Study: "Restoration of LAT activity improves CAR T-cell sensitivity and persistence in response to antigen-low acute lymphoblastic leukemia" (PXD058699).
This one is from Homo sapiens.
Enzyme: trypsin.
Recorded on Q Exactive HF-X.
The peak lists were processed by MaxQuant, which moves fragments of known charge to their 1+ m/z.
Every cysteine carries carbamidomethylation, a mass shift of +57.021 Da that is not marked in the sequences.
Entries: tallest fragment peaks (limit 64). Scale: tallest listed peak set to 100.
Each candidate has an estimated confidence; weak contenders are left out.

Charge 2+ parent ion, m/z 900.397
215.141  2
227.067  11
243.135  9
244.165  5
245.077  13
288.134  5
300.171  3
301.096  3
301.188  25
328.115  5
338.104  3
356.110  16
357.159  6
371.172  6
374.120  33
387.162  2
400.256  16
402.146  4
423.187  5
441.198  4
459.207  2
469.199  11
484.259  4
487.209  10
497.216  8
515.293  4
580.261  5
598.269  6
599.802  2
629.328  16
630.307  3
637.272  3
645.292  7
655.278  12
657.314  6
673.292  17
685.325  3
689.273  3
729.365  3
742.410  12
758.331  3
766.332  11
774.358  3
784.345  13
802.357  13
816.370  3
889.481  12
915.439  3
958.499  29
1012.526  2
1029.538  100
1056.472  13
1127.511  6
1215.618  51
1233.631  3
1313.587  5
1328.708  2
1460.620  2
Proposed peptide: EDELWAS[Phospho]FLNDVGPK
Conf.: very high, 99%
PTMs: phosphorylation on S7
Chemical formula: C78H115N18O29P
Monoisotopic mass: 1798.7815 Da
Matched intensity: 75%
Cleavages seen: 11 of 14
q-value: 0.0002
Protein match: Craniofacial development protein 1 (CFDP1, Q9UEE9)
Position in protein: 110-124
Protein's organism: Homo sapiens
Assignments: 244.165 [y(2)], 301.188 [y(3)], 400.256 [y(4)], 629.328 [y(6)], 742.410 [y(7)], 889.481 [y(8)], 1056.472 [y(9)], 1127.511 [y(10)], 1313.587 [y(11)], 245.077 [b(2)], 374.120 [b(3)], 487.209 [b(4)], 673.292 [b(5)], 958.499 [y(9)-H3PO4], 1029.538 [y(10)-H3PO4], 1215.618 [y(11)-H3PO4], 1328.708 [y(12)-H3PO4], 729.365 [y(13)-H3PO4^2], 227.067 [b(2)-H2O], 356.110 [b(3)-H2O], 469.199 [b(4)-H2O], 655.278 [b(5)-H2O], 459.207 [a(4)], 645.292 [a(5)], 215.141 [internal EL-CO], 243.135 [internal EL], 300.171 [internal LW]